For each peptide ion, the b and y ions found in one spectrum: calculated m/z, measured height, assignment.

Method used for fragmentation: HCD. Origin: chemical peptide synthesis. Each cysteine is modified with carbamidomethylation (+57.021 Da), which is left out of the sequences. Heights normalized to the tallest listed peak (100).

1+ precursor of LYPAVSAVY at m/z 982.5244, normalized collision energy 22
[801.45,100] [b8]
[706.38,92] [y7]
[702.38,51] [b7]
[544.31,45] [b5]
[631.34,16] [b6]
[445.24,10] [b4]
[538.29,6] [y5]
[277.15,3] [b2]
[374.21,2] [b3]
[439.22,2] [y4]
[869.44,2] [y8]

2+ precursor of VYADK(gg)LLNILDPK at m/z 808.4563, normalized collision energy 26
[244.17,100] [y2]
[1372.75,47] [b11]
[677.39,33] [y11^2]
[359.19,26] [y3]
[812.49,23] [y7]
[925.57,21] [y8]
[699.40,20] [y6]
[1257.72,16] [b10]
[263.14,15] [b2]
[758.92,14] [y12^2]
[917.51,14] [b7]
[804.43,13] [b6]
[1353.77,12] [y11]
[1144.64,11] [b9]
[1282.74,11] [y10]
[472.28,10] [y4]
[641.87,10] [y10^2]
[691.34,10] [b5]
[1167.71,8] [y9]
[585.36,7] [y5]
[334.18,6] [b3]
[449.20,5] [b4]
[584.36,5] [y9^2]
[1031.55,5] [b8]
[147.11,2] [y1]

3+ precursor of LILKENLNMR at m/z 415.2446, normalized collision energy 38
[776.37,100] [y6]
[647.33,46] [y5]
[175.12,36] [y1]
[904.47,25] [y7]
[420.20,21] [y3]
[452.74,18] [y7^2]
[533.29,17] [y4]
[306.16,11] [y2]
[227.18,9] [b2]
[1017.55,4] [y8]

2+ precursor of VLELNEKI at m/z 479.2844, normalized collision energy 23
[745.41,100] [y6]
[213.16,44] [b2]
[858.49,25] [y7]
[616.37,18] [y5]
[132.10,16] [y1]
[342.20,9] [b3]
[503.28,9] [y4]
[429.75,6] [y7^2]
[260.20,3] [y2]
[413.74,3] [b7^2]
[389.24,2] [y3]
[455.29,2] [b4]

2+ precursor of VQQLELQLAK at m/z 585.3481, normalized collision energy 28
[942.56,100] [y8]
[228.13,59] [b2]
[814.50,46] [y7]
[701.42,32] [y6]
[356.19,19] [b3]
[572.38,19] [y5]
[459.29,11] [y4]
[147.11,9] [y1]
[218.15,9] [y2]
[331.23,9] [y3]
[535.81,8] [y9^2]
[469.28,3] [b4]
[471.78,3] [y8^2]
[711.40,3] [b6]
[1070.62,3] [y9]
[598.32,2] [b5]
[839.46,2] [b7]
[407.76,1] [y7^2]

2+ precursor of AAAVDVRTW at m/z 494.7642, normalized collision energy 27
[676.34,100] [y5]
[846.45,50] [y7]
[775.41,41] [y6]
[214.12,38] [b3]
[143.08,37] [b2]
[561.31,32] [y4]
[462.25,7] [y3]
[313.19,6] [b4]
[388.21,6] [y6^2]
[423.73,4] [y7^2]
[917.48,4] [y8]
[205.10,3] [y1]
[306.14,3] [y2]
[683.38,3] [b7]
[428.21,2] [b5]
[784.43,2] [b8]

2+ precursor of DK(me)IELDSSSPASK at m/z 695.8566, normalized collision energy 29
[638.34,100] [y12^2]
[402.23,46] [y4]
[663.33,44] [y7]
[728.38,43] [b6]
[1020.48,41] [y10]
[1133.57,40] [y11]
[989.48,34] [b9]
[234.14,32] [y2]
[1157.57,28] [b11]
[891.44,25] [y9]
[778.36,23] [y8]
[371.23,22] [b3]
[500.27,22] [b4]
[258.14,21] [b2]
[613.36,17] [b5]
[1244.60,15] [b12]
[147.11,14] [y1]
[902.45,7] [b8]
[489.27,6] [y5]
[576.30,6] [y6]
[305.18,3] [y3]
[815.41,3] [b7]
[543.77,2] [b10^2]

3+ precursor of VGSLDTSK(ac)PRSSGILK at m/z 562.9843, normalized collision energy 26
[794.44,100] [y15^2]
[665.87,87] [y12^2]
[765.93,51] [y14^2]
[608.36,29] [y11^2]
[722.41,25] [y13^2]
[157.10,11] [b2]
[557.83,10] [y10^2]
[244.13,9] [b3]
[147.11,7] [y1]
[429.26,2] [y8^2]
[514.32,2] [y9^2]
[629.33,2] [b12^2]
[857.52,2] [y8]
[260.20,1] [y2]

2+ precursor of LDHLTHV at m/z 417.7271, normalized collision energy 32
[303.67,100] [y5^2]
[255.15,56] [y2]
[366.18,47] [b3]
[356.19,39] [y3]
[118.09,33] [y1]
[469.28,31] [y4]
[229.12,30] [b2]
[606.34,19] [y5]
[479.26,16] [b4]
[580.31,16] [b5]

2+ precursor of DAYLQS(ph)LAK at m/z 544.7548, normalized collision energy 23
[451.72,100] [y7^2]
[739.38,96] [y6]
[350.13,67] [b3]
[902.44,64] [y7]
[187.07,42] [b2]
[626.29,40] [y5]
[463.22,21] [b4]
[147.11,20] [y1]
[498.23,20] [y4]
[487.24,9] [y8^2]
[218.15,7] [y2]
[331.23,3] [y3]